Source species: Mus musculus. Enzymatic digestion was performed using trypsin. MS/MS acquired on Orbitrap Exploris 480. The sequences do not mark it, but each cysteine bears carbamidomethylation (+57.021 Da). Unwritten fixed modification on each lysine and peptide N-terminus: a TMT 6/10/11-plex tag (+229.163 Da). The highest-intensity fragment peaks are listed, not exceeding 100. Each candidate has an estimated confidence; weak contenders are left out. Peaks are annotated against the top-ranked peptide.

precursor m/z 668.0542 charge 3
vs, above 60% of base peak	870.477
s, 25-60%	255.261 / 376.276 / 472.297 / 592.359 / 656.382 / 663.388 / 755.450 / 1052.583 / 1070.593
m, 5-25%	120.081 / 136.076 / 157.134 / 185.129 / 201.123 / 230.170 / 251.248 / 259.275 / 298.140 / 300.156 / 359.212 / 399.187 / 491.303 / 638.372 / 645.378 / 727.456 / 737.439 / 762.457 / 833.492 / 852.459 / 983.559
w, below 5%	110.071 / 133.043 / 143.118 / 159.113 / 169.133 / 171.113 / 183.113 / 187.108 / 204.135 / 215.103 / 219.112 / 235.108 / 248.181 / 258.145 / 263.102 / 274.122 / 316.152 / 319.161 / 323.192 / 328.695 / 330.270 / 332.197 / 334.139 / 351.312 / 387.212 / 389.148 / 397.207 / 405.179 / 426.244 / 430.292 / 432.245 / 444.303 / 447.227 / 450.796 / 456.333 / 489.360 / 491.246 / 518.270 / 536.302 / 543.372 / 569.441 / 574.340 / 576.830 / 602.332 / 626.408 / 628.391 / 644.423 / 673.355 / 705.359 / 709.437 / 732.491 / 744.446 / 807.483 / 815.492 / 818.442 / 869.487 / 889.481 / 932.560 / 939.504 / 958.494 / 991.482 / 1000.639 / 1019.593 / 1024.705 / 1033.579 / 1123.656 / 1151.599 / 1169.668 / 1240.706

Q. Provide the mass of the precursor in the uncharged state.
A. Neutral mass = 3 × (m/z − 1.00728) = 2001.141 Da.

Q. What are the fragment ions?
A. 376.276 -> y1 +K | 491.303 -> y2 +D | 663.388 -> y4 +AT | 332.197 -> y4++ | 762.457 -> y5 +V | 833.492 -> y6 +A | 932.560 -> y7 +V | 1019.593 -> y8 +S | 359.212 -> b1 +Q[Deamidated] | 472.297 -> b2 +L | 656.382 -> b4 +PS | 755.450 -> b5 +V | 870.477 -> b6 +D | 983.559 -> b7 +I | 1070.593 -> b8 +S | 1169.668 -> b9 +V | 1240.706 -> b10 +A | 574.340 -> y3-H2O | 645.378 -> y4-H2O | 323.192 -> y4-H2O++ | 744.446 -> y5-H2O | 638.372 -> b4-H2O | 737.439 -> b5-H2O | 852.459 -> b6-H2O | 1052.583 -> b8-H2O | 444.303 -> a2 | 628.391 -> a4 | 727.456 -> a5 | 143.118 -> int. VA-CO | 159.113 -> int. SV-CO | 171.113 -> int. VA | 183.113 -> int. IS-H2O | 187.108 -> int. SV | 201.123 -> int. IS | 215.103 -> int. VD | 258.145 -> int. SVA | 298.140 -> int. DIS-H2O | 316.152 -> int. DIS | 399.187 -> int. PSVD | 230.170 -> tag ion

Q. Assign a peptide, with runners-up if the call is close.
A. Q[Deamidated]LPSVDISVAVATDK [99%]